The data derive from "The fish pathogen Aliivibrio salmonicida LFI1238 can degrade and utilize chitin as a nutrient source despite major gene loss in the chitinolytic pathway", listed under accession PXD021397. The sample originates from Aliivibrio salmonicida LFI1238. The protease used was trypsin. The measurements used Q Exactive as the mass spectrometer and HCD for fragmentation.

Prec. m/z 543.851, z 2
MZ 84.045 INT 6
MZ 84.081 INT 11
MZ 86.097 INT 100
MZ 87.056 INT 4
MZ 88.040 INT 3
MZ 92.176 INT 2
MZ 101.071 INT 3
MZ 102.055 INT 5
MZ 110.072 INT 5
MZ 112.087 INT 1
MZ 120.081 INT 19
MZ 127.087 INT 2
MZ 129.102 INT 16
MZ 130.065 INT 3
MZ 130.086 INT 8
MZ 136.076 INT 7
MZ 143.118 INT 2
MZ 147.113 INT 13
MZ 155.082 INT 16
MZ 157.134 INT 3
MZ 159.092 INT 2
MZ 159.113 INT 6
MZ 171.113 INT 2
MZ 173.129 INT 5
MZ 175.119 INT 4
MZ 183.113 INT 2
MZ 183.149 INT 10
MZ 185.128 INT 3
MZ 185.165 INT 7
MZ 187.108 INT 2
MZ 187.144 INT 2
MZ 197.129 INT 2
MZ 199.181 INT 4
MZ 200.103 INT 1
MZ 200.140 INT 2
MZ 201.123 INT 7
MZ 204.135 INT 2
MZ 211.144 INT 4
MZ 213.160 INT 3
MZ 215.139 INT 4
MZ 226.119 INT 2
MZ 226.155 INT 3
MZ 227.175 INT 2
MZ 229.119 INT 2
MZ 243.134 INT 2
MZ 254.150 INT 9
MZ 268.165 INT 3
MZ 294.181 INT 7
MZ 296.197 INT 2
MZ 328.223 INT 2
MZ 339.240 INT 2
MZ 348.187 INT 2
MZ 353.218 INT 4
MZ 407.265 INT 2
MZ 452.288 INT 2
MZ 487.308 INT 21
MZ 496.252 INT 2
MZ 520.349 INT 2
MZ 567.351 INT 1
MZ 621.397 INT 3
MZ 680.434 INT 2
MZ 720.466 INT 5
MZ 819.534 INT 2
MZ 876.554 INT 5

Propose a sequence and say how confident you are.
LPGVVTLIFK
How sure: firm, 99%

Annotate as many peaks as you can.
y1+ 147.11
y2+ 294.18
y3+ 407.27
y4+ 520.35
y5+ 621.40
y6+ 720.47
y7+ 819.53
y8+ 876.55
y9++ 487.31
b2+ 211.14
b3+ 268.17
b6+ 567.35
b7+ 680.43
y1-H2O+ 129.10
y1-NH3+ 130.09
a2+ 183.15
int PG-CO 127.09
int PG 155.08
int VT-CO 173.13
int VT-H2O 183.11
int TL-CO 187.14
int TL-H2O 197.13
int LI-CO 199.18
int VT 201.12
int TL 215.14
int LI 227.18
int PGV 254.15
int TLI 328.22
int PGVV 353.22
imm K-NH3 84.08
imm L/I 86.10
imm F 120.08

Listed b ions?
b2, b3, b6 and b7.

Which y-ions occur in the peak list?
y1, y2, y3, y4, y5, y6, y7, y8 and y9.